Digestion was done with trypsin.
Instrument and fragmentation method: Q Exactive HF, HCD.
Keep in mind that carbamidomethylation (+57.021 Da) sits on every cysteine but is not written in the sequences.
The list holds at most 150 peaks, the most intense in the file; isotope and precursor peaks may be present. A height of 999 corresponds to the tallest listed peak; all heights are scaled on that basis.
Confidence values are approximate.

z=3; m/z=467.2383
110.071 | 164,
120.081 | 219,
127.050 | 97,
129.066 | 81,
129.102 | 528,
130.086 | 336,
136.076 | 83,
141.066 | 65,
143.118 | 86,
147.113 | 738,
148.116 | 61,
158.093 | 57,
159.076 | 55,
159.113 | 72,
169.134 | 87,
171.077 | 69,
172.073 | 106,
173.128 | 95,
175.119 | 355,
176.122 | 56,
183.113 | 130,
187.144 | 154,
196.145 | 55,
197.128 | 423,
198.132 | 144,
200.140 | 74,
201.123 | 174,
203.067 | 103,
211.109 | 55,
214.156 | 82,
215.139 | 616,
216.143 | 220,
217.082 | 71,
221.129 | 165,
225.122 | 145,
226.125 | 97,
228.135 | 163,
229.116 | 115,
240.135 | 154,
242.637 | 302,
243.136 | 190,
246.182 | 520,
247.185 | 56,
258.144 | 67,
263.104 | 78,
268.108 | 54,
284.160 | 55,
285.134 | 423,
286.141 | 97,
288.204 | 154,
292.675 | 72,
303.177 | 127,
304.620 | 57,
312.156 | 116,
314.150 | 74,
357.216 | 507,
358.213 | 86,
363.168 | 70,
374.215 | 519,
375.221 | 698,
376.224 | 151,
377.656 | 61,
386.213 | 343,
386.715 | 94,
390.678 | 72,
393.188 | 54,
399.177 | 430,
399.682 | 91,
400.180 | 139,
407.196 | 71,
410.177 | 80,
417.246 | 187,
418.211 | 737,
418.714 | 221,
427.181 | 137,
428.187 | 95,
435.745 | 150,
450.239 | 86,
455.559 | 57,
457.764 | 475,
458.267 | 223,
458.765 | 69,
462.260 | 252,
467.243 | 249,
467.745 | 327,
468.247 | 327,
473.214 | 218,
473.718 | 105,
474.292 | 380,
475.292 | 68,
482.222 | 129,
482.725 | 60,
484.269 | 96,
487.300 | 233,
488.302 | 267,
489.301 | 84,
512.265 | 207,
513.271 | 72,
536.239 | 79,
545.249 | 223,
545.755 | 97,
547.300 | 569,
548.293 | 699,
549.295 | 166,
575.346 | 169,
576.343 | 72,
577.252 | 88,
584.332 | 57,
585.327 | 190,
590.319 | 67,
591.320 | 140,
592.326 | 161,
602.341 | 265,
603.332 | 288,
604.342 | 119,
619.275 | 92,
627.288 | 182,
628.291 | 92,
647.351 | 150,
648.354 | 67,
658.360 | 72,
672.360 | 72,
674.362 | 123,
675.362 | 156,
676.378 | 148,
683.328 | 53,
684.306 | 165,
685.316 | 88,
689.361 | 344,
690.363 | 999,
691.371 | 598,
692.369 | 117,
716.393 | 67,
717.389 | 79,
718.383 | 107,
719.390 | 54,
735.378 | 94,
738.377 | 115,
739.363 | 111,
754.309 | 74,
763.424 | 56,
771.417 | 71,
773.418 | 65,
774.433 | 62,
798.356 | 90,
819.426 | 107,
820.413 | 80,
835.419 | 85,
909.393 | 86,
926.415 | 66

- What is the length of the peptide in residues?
  Number of residues: 12.

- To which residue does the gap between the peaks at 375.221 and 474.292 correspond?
  The match is valine (V): gap 99.071, residue mass 99.068.

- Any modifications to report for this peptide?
  No, none to report.

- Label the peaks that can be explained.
  147.113 (y1 +K), 246.182 (y2 +V), 375.221 (y3 +E), 474.292 (y4 +V), 602.341 (y5 +Q), 716.393 (y6 +N), 773.418 (y7 +G), 418.211 (y11^3), 285.134 (b2 +FH), 399.177 (b3 +N), 512.265 (b4 +I), 627.288 (b5 +D), 314.150 (b5^2), 684.306 (b6 +G), 798.356 (b7 +N), 926.415 (b8 +Q), 129.102 (y1-H2O), 130.086 (y1-NH3), 357.216 (y3-H2O), 584.332 (y5-H2O), 585.327 (y5-NH3), 292.675 (y5-H2O^2), 390.678 (b7-H2O^2), 909.393 (b8-NH3), 484.269 (a4), 286.141 (int IDG), 400.180 (int NIDG), 110.071 (imm. H), 120.081 (imm. F), 148.116 (y1 13C), 247.185 (y2 13C), 376.224 (y3 13C), 475.292 (y4 13C), 513.271 (b4 13C), 628.291 (b5 13C)

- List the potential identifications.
  FHNIDGNQVEVK, 99%